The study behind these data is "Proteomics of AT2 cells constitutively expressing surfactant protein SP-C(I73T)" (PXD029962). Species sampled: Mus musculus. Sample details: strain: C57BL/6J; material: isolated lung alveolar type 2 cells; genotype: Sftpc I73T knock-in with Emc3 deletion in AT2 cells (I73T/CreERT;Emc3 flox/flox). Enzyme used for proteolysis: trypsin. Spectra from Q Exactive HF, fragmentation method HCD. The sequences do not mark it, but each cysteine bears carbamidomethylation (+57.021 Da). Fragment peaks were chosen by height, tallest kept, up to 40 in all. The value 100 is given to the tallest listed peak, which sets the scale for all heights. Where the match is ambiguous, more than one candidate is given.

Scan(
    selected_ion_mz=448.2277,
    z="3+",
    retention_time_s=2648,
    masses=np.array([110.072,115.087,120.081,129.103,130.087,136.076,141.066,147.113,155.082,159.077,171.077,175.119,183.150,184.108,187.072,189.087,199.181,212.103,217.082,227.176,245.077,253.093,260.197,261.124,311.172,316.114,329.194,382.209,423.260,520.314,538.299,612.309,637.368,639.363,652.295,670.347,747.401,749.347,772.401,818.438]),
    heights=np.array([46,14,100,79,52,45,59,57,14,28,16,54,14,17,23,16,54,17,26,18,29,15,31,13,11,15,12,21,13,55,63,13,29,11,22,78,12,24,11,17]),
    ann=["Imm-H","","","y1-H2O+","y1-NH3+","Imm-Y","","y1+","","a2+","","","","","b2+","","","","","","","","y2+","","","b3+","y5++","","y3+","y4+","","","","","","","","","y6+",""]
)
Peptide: ADEAALDHPYLK
Confidence: 99%
Mods: none | Theoretical neutral mass: 1341.6565 Da | Mass error: +3.6 ppm | Intensity explained: 37% | Backbone bonds with an ion: 8 of 11 | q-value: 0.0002 | Protein: COMM domain-containing protein 3 (Commd3, Q63829) | Taxon: Mus musculus | Observed mass: 1341.661 Da | Residues whose order the peaks leave open: A1-D2, A4-L6